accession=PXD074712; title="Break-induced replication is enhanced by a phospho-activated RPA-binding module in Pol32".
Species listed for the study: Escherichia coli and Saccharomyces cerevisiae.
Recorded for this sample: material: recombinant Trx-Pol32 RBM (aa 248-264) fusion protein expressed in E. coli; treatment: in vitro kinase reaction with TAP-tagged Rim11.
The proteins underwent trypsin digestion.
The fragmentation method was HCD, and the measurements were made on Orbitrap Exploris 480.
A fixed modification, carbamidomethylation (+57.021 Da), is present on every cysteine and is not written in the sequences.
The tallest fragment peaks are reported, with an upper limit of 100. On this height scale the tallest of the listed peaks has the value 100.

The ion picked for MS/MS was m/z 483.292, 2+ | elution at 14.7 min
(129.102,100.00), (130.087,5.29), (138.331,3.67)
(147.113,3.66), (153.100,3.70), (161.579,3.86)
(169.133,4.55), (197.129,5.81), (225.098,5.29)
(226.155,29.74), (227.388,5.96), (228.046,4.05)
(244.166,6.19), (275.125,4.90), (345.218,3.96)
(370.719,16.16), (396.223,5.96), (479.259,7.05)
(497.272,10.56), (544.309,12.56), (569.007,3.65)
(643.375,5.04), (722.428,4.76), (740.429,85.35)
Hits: {"PKPVAQTPK": "very strong, 99%"}
Molecular formula: C44H76N12O12
Share of listed intensity explained: 88%
Backbone bonds with an ion: 6 of 8
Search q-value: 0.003
From protein: Cell division protein DamX (damX, Q8X826)
Residues: 276-284
Organism: Escherichia coli
Observed mass: 964.569 Da
Cleavage: one end was not made by the enzyme
Peak annotations: y1 = 147.113, y2 = 244.166, y3 = 345.218, y5 = 544.309, y6 = 643.375, y7 = 740.429, y7²⁺ = 370.719, b2 = 226.155, b7 = 722.428, y1-H2O = 129.102, y1-NH3 = 130.087, internal PV-CO = 169.133, internal PV = 197.129, internal PVAQ = 396.223, internal PVAQT = 497.272